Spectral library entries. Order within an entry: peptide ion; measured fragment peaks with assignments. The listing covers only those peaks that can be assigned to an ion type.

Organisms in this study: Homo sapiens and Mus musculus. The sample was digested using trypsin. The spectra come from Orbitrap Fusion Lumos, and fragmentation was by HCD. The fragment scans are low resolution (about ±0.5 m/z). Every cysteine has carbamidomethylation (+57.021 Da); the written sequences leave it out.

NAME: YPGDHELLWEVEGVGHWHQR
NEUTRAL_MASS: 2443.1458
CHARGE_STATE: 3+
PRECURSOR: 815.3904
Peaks
110.10  15 (Imm-H)
136.19  25 (Imm-Y)
159.22  27 (Imm-W)
175.34  24 (y1)
233.24  18 (a2)
300.34  39 (b3-H2O)
303.40  15 (y2)
440.41  36 (y3)
553.59  21 (y9^2)
603.02  15 (y10^2)
620.89  23 (b10^2)
626.53  62 (y4)
709.89  59 (y17^3)
761.50  100 (y19^3)
763.52  24 (y5 or b13^2)
820.50  19 (y6)
Certainty: 99%

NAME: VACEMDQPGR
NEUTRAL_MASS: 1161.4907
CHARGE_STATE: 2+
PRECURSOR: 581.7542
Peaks
143.33  32 (a2)
171.13  34 (b2)
175.12  57 (y1)
312.35  36 (y3-NH3)
329.42  73 (y3)
331.45  26 (b3)
352.26  23 (y6^2)
563.41  35 (a5)
703.47  100 (y6)
Certainty: 99%

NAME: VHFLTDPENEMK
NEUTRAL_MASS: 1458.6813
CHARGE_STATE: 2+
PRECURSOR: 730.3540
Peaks
110.26  29 (Imm-H)
129.26  12 (y1-H2O)
147.24  8 (y1)
209.23  43 (a2)
237.34  100 (b2)
278.38  8 (y2)
366.42  10 (b3-H2O)
384.36  47 (b3)
385.42  7 (b3+i)
407.33  6 (y3)
470.30  8 (b8^2)
497.38  9 (b4)
521.34  14 (y4)
598.25  6 (b5)
681.07  35 (y11^2)
713.38  22 (b6)
721.69  29 (precursor-H2O^2)
747.33  52 (y6)
748.35  13 (y6+i)
1223.65  51 (y10)
Certainty: 90%